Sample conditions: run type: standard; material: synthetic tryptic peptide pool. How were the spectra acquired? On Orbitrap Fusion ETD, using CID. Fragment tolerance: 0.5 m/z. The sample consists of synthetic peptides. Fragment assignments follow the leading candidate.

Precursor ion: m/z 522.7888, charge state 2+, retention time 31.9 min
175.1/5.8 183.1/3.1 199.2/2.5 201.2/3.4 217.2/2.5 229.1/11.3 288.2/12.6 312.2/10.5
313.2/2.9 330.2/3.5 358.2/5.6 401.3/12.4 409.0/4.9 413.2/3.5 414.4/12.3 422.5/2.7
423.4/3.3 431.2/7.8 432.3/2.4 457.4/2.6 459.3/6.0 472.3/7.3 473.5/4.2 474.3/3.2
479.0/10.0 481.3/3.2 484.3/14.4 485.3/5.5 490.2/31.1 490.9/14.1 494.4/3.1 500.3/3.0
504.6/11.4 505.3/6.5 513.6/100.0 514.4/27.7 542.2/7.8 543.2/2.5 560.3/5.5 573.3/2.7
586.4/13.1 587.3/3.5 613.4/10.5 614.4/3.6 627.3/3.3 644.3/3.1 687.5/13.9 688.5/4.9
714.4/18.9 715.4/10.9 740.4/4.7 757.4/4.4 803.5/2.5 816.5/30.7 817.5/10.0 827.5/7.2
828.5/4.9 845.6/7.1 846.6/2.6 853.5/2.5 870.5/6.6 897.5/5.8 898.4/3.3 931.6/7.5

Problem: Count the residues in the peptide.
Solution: 9 residues.

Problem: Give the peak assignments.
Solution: y1 175.1, a2 201.2, b2 229.1, y2 288.2, a3 330.2, b3 358.2, y3 401.3, a4 431.2, b4 459.3, y4 472.3, precursor-H2O²⁺ 513.6, b5 573.3, y5 586.4, y5+i 587.3, b6-NH3 627.3, b6 644.3, y6 687.5, y6+i 688.5, b7-NH3 740.4, b7 757.4, y7 816.5, y7+i 817.5, b8-NH3 853.5, b8 870.5, y8 931.6

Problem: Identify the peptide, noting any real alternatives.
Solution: LDETNALLR
P(correct): 99%

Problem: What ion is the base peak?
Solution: The annotation at m/z 513.6 is precursor-H2O²⁺, which stands for the whole peptide after loss of water.